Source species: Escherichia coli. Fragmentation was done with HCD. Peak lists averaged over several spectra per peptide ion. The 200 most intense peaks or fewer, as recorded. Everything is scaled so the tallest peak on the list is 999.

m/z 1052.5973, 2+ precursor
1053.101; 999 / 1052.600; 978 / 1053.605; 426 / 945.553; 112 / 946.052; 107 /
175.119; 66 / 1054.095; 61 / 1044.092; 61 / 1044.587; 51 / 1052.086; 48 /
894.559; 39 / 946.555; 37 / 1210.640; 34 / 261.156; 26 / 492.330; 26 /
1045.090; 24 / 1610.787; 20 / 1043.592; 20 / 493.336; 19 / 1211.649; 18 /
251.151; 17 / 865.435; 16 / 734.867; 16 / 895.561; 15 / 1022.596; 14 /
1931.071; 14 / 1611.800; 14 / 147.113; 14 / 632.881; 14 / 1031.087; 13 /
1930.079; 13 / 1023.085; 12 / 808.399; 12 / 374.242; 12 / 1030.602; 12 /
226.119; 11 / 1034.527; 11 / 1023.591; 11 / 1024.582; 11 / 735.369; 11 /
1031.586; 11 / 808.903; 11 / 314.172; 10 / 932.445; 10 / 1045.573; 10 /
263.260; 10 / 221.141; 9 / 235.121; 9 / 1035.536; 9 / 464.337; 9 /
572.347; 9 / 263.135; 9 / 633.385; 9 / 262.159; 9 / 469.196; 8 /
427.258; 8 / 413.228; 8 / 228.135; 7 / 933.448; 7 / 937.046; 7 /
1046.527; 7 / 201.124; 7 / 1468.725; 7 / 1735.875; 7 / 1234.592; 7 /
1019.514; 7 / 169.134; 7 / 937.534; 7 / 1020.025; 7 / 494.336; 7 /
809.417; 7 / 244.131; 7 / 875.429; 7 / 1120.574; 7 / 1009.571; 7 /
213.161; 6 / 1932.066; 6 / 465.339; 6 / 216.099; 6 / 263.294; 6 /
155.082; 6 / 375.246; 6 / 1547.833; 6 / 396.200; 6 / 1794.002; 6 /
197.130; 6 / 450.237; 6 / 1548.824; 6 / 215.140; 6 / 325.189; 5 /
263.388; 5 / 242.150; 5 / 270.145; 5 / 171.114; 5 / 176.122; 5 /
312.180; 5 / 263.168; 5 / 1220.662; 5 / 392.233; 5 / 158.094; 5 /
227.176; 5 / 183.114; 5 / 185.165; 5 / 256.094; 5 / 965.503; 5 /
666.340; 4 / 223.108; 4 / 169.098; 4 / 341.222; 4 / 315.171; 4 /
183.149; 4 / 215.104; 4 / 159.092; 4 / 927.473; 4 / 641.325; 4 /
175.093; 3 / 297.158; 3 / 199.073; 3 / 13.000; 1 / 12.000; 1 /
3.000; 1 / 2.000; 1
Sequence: VDVLINGERVDALALITHR
Estimated confidence: very strong, 99%
Other possibilities: none
Elemental formula: C92H158N28O28
Calculated mass: 2103.1800 Da
Matched intensity: 82%
Backbone bonds with an ion: 9 of 18
Source protein: Elongation factor 4 (lepA, P60785)
Location: 483-501
Taxon: Escherichia coli
Order not fixed by the main ion series: V1-D2, I5-E8, R9-V10, A12-I16
Marked peaks: 158.094 is y1-NH3; 175.119 is y1; 176.122 is y1 isotope; 185.165 is int. VL-CO; 197.130 is int. IT-H2O; 213.161 is int. VL; 215.104 is b2; 215.140 is int. IT; 227.176 is int. LI; 228.135 is int. IN; 312.180 is y2; 314.172 is b3; 315.171 is b3 isotope; 341.222 is int. LIN; 396.200 is y3-NH3; 413.228 is y3; 427.258 is b4; 632.881 is y11++; 633.385 is y11++ isotope; 894.559 is y8; 895.561 is y8 isotope; 937.046 is y17-NH3++; 937.534 is y17-NH3++ isotope; 945.553 is y17++; 946.052 is y17++ isotope; 946.555 is y17++ 2nd isotope; 1009.571 is y9; 1043.592 is prec-H2O++; 1044.092 is prec-NH3++; 1044.587 is prec-NH3++ isotope; 1045.090 is prec-NH3++ 2nd isotope; 1052.600 is prec++; 1053.101 is prec++ isotope; 1053.605 is prec++ 2nd isotope; 1054.095 is prec++ 3rd isotope; 1210.640 is b11; 1211.649 is b11 isotope; 1547.833 is y14-NH3; 1548.824 is y14-NH3 isotope; 1930.079 is b18; 1931.071 is b18 isotope; 1932.066 is b18 2nd isotope